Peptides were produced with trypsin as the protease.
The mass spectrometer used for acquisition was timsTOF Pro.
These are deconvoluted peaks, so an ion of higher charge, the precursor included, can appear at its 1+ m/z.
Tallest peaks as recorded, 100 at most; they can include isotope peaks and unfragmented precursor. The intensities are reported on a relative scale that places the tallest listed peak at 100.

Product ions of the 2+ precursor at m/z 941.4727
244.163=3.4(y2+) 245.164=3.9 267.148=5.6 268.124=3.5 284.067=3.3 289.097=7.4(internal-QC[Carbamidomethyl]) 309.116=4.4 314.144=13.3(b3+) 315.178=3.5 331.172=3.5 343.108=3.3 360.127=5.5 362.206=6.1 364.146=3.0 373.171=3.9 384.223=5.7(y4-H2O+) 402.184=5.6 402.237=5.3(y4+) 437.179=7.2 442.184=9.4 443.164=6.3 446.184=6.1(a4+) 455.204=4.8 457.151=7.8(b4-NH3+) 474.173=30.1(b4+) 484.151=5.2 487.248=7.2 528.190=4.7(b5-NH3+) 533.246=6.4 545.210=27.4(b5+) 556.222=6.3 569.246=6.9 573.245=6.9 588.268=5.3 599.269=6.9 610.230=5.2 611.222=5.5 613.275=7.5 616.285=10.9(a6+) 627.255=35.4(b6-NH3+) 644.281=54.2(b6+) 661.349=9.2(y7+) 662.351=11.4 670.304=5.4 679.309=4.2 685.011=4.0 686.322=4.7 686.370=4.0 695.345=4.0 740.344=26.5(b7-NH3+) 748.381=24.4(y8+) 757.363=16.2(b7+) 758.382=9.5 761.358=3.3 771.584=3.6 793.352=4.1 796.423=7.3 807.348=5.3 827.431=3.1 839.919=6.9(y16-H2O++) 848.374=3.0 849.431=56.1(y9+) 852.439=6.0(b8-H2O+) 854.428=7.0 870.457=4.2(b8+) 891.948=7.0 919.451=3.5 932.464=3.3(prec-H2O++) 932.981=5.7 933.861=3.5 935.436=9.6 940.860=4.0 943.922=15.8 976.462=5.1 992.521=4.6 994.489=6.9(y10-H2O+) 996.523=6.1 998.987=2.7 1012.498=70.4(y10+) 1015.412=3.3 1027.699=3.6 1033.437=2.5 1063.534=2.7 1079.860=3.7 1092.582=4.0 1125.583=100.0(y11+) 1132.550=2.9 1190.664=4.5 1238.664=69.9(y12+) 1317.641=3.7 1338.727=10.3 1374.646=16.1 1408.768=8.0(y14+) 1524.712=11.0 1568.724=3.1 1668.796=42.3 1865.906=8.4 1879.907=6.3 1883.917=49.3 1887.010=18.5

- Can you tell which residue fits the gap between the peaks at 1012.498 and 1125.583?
  The step is 113.085; leucine or isoleucine (L/I) has residue mass 113.084 and matches it.

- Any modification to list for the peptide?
  Yes, carbamidomethylation on C4.

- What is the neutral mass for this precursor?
  That works out to 1880.931 Da: (m/z − 1.00728) × 2.

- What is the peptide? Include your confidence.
  ANQC[Carbamidomethyl]AVILYTSGTTGTPK
Probability: 0.99
Alternatives: n/a